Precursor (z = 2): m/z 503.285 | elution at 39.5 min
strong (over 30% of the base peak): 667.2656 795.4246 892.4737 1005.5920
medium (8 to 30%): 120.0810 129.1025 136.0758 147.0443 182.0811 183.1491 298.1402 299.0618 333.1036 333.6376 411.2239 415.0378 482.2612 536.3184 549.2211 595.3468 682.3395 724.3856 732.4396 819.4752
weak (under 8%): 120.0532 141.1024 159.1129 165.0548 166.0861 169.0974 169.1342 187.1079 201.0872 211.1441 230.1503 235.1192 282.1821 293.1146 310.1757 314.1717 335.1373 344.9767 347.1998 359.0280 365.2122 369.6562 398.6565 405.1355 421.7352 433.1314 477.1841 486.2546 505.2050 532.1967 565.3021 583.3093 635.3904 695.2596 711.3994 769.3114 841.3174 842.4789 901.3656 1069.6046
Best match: LPAELATKY
Confidence in the match: 99%
Theoretical neutral mass: 1004.5542 Da
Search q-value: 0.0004
Protein's organism: Homo sapiens
Observed mass: 1004.555 Da
Order taken from the database: none
Identified fragments: 136.0758 is imm. Y; 182.0811 is y1; 183.1491 is a2; 211.1441 is b2; 282.1821 is b3; 298.1402 is internal PAE; 310.1757 is y2; 314.1717 is internal AEL; 411.2239 is b4; 482.2612 is y4; 583.3093 is internal PAELAT; 595.3468 is b6; 724.3856 is y6; 795.4246 is y7; 892.4737 is y8

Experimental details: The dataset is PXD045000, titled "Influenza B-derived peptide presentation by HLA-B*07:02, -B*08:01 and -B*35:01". The sample derives from Homo sapiens. Experimental condition: strain: C1R.B*35:01; material: B-lymphoblastoid cells; genotype: transfected with HLA-B*35:01; treatment: uninfected; extract: HLA class I peptides immunopurified with W6/32 antibody; fraction: pool 6. There was no protease digestion in this experiment. The spectra were recorded on Q Exactive.